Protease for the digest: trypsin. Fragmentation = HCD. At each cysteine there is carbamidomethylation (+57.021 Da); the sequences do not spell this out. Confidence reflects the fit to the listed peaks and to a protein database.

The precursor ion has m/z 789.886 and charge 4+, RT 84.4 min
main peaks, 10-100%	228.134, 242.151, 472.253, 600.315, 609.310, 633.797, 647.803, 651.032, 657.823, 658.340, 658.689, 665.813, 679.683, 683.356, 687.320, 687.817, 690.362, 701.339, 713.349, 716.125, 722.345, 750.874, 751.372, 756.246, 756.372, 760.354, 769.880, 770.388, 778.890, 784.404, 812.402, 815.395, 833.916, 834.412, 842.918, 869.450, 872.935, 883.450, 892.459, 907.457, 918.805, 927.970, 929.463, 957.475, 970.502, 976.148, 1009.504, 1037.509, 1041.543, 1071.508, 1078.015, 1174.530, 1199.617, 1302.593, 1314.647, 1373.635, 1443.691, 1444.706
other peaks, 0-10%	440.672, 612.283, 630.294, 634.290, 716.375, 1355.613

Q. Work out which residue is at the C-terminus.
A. K = lysine.

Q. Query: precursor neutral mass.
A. Neutral mass = 4 × (m/z − 1.00728) = 3155.515 Da.

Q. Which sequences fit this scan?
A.
#1 [+43.0058]-STGDSLRLEDGQAVQLEDGTTAFIHHTSK: high

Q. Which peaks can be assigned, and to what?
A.
y14^2+ 778.890
y15^2+ 842.918
y15-17^2+ 834.412
y16^2+ 892.459
y28^3+ 1009.504
y13^2+ 722.345
y17^2+ 927.970
b13^2+ isotope 687.817
y15-18^2+ 833.916
y14-17^2+ 770.388
b13^2+ 687.320
b13 1373.635
y5 609.310
y7 869.450
y14-18^2+ 769.880
int. VQ 228.134
b11 1174.530
y20^2+ 1078.015
y11^2+ 600.315
y12^2+ 657.823
b12 1302.593
y12 1314.647
y11 1199.617
y13 isotope 1444.706
y13-18^2+ 713.349
y4 472.253
int. QL 242.151
y9 1041.543
y16-18^2+ 883.450
b7 760.354
y13 1443.691
b13-18 1355.613

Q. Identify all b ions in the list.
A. b7, b11, b12 and b13.

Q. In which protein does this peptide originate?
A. Zinc finger protein 143 (ZNF143, P52747), residues 96 to 124.

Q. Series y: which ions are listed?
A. y4, y5, y7, y9, y11, y12, y13, y14, y15, y16, y17, y20 and y28.